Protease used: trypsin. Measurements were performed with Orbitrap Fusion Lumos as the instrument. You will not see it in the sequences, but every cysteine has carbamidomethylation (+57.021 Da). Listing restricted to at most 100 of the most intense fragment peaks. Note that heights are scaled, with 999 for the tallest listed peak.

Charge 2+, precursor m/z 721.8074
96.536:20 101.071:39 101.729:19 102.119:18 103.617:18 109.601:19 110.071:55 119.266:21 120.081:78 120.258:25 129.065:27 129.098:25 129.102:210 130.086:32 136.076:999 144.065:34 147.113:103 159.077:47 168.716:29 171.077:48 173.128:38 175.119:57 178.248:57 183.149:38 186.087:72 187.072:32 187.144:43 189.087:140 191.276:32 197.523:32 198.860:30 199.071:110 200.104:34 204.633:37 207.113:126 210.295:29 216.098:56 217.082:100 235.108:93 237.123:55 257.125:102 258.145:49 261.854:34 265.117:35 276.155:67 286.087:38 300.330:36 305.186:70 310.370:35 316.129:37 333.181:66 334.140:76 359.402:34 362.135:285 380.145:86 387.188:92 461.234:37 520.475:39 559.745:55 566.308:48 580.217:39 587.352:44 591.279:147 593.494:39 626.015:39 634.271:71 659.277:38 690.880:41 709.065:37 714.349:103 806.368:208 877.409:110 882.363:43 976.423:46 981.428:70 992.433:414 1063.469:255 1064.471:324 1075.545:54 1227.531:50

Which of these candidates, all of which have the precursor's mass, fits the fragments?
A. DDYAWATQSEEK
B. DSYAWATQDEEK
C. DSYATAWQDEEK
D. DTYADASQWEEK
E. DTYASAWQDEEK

D fits best. Matching the b and y ions to the spectrum gives 2 for A, 2 for B, 2 for C, 9 for D and 6 for E.

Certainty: 99%
Peak annotations: 101.071 is immonium Q | 129.102 is y1-18 | 130.086 is y1-17 | 136.076 is immonium Y | 147.113 is y1 | 159.077 is internal-AS | 187.072 is internal-AD | 189.087 is a2 | 199.071 is b2-18 | 207.113 is internal-YA-28 | 216.098 is internal-SQ | 217.082 is b2 | 235.108 is internal-YA | 237.123 is internal-TY-28 | 258.145 is y2-18 | 265.117 is internal-TY | 276.155 is y2 | 316.129 is internal-WE | 362.135 is b3-18 | 380.145 is b3 | 387.188 is y3-18 | 591.279 is y4 | 806.368 is y6 | 877.409 is y7 | 992.433 is y8 | 1063.469 is y9 | 1064.471 is y9 iso1